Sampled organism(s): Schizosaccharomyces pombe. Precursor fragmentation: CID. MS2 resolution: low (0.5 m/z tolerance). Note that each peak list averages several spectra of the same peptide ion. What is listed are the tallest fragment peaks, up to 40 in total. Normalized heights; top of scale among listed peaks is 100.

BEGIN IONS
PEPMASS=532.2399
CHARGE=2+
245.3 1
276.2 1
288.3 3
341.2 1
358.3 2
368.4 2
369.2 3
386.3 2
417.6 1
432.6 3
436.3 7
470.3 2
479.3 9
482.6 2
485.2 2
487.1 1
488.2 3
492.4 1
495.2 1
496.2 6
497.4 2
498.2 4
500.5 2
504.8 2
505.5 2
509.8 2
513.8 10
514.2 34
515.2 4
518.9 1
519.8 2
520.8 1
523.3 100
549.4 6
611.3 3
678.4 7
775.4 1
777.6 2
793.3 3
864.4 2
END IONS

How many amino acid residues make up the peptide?
The peptide is 9 residues long.

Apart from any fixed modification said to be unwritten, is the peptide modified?
Yes, report carbamidomethylation on C7.

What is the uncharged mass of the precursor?
Subtract 1.00728 from the m/z and multiply the result by 2: 1062.465 Da.

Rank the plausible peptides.
QAADELC[+57.0215]EK - very high

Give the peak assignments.
y3+ 436.3, y4+ 549.4, y5+ 678.4, y6+ 793.3, b4-NH3+ 369.2, b5-NH3+ 498.2, b6-NH3+ 611.3, precursor-H2O++ 523.3

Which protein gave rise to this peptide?
Phosphoacetylglucosamine mutase 1 (SPAC13C5.05c, Q09687), residues 504 to 512.